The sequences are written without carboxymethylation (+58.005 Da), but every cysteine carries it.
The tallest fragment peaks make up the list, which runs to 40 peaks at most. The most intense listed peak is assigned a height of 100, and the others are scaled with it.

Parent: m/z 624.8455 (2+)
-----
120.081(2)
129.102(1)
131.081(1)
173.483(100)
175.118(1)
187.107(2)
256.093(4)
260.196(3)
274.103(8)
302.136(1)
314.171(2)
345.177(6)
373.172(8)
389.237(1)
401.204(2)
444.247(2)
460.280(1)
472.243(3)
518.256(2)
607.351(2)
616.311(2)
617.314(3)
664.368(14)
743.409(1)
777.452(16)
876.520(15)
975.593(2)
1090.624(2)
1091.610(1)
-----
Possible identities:
#1 ASDVVLGFAELK, probability 0.99
Modifications: none
Error: +0.2 ppm
Cleavages seen: 9 of 11
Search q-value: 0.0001
Residues the ladder does not order: A1-S2, L11-K12
Peak assignments: y7 = 777.452; y8 = 876.520; y6 = 664.368; b4 = 373.172; b3 = 274.103; a4 = 345.177; b3-H2O = 256.093; b5 = 472.243; y2 = 260.196; y5 = 607.351; int SDVV = 401.204; y9 = 975.593; y10 = 1090.624; int DVV = 314.171; a5 = 444.247; immonium F = 120.081; y4 = 460.280; int SDV = 302.136; y1-H2O = 129.102; y3 = 389.237; a2 = 131.081

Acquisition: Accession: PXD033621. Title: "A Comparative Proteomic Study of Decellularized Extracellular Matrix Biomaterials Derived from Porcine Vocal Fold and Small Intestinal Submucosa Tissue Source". Material from Sus scrofa was analysed. Recorded for this sample: material: small intestinal submucosa; treatment: decellularized (commercial). Peptides were produced with trypsin as the protease. The instrument in this experiment was Orbitrap Fusion.